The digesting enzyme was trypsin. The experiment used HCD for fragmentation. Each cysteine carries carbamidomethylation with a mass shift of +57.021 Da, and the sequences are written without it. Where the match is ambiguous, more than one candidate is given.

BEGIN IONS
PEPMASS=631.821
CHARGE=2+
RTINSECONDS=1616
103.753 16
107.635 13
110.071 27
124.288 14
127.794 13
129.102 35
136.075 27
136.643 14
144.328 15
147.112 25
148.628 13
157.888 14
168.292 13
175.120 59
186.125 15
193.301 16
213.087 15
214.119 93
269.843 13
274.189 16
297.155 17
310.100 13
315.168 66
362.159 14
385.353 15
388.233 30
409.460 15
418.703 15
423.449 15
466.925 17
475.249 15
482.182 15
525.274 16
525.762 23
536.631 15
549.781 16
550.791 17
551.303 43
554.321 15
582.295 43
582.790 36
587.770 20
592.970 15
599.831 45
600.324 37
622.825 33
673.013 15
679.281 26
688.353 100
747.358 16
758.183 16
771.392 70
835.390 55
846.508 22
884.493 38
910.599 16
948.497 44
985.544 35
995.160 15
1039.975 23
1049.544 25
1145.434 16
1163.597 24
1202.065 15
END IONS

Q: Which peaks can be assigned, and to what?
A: y1 +R at 175.120; y2 +V at 274.189; y3 +N at 388.233; y4 +Y at 551.303; y5 +H at 688.353; y6 +M(ox) at 835.390; y8 +TL at 1049.544; y8^2 at 525.274; y9^2 +N at 582.295; b2 +VN at 214.119; b3 +T at 315.168; y6-64 at 771.392; b3-18 at 297.155; a2 at 186.125; precursor-18^2 at 622.825; imm H at 110.071; imm Y at 136.075

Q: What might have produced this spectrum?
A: VNTLM(ox)HYNVR
Conf.: 99%